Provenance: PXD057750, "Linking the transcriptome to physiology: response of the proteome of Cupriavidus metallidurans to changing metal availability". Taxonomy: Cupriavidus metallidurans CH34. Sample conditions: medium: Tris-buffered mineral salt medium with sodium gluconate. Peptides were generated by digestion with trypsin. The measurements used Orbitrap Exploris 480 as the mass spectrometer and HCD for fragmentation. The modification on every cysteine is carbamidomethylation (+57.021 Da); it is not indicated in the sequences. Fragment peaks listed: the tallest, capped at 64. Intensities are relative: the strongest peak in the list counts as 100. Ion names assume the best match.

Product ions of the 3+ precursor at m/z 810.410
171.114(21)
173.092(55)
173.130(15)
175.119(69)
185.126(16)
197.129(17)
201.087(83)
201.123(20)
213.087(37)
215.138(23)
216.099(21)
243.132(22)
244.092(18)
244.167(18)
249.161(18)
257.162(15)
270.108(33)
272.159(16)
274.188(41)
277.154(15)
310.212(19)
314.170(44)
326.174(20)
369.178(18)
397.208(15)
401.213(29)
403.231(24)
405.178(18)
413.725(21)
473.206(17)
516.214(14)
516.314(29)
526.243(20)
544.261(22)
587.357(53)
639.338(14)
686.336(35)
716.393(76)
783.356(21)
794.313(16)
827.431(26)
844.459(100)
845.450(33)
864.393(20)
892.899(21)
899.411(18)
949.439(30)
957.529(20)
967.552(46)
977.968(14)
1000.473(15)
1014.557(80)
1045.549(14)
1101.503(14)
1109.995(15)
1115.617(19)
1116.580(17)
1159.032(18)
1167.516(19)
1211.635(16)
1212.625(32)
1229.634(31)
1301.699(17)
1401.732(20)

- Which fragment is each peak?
  171.114 = int GL | 173.092 = a2 | 175.119 = y1 | 197.129 = int TI-H2O | 201.087 = b2 | 215.138 = int TI | 216.099 = int NT | 243.132 = int EL | 244.092 = int NE | 257.162 = y2-NH3 | 272.159 = int TGL | 274.188 = y2 | 314.170 = b3 | 403.231 = y3 | 413.725 = y7-H2O^2 | 516.314 = y4 | 544.261 = b5 | 587.357 = y5 | 639.338 = b6-H2O | 716.393 = y6 | 827.431 = y7-NH3 | 844.459 = y7 | 957.529 = y8 | 1014.557 = y9 | 1115.617 = y10 | 1211.635 = y11-H2O | 1212.625 = y11-NH3 | 1401.732 = y13

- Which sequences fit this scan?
  AELETINEQTANTGLQEALEVR [very high, 99%]

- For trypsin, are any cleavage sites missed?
  There are none.